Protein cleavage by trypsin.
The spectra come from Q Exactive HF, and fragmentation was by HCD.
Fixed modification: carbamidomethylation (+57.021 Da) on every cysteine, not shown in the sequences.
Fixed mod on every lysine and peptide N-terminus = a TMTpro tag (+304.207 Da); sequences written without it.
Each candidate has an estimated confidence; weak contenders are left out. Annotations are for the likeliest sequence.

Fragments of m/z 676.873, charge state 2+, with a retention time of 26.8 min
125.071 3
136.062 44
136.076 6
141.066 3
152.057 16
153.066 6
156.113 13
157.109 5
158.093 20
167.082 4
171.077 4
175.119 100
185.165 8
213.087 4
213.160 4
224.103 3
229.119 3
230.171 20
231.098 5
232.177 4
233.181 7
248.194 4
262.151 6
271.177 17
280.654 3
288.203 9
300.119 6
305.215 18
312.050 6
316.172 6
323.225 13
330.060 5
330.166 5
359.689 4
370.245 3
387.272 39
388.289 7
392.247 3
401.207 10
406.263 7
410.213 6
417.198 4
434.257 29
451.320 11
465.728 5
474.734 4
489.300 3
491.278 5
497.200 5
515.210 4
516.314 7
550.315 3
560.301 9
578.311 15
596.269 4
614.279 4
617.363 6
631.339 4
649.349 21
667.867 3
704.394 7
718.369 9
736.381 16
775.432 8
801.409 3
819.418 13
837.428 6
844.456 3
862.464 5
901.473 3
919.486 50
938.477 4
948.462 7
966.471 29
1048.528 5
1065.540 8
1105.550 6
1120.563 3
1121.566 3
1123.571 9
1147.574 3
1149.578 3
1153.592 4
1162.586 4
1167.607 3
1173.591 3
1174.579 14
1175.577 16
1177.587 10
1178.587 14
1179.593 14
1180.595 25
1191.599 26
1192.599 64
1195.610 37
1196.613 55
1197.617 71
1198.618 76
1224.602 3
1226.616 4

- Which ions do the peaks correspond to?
  y1 at 175.119 | y2 at 288.203 | y3 at 387.272 | y4 at 516.314 | y5 at 617.363 | y6 at 704.394 | y7 at 775.432 | y8 at 862.464 | y9 at 919.486 | b1 at 434.257 | b2 at 491.278 | b3 at 578.311 | b4 at 649.349 | b5 at 736.381 | b6 at 837.428 | b7 at 966.471 | b8 at 1065.540 | y1-H2O at 157.109 | y1-NH3 at 158.093 | y2-NH3 at 271.177 | y3-NH3 at 370.245 | y8-H2O at 844.456 | y9-H2O at 901.473 | b3-H2O at 560.301 | b4-H2O at 631.339 | b5-H2O at 718.369 | b6-H2O at 819.418 | b7-H2O at 948.462 | a1 at 406.263 | a3 at 550.315 | a7 at 938.477 | p-H2O^2 at 667.867 | int(TEV) at 330.166 | int(STEV) at 417.198 | cleaved tag at 305.215

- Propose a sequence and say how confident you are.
  EGSASTEVLR
Confidence: 0.99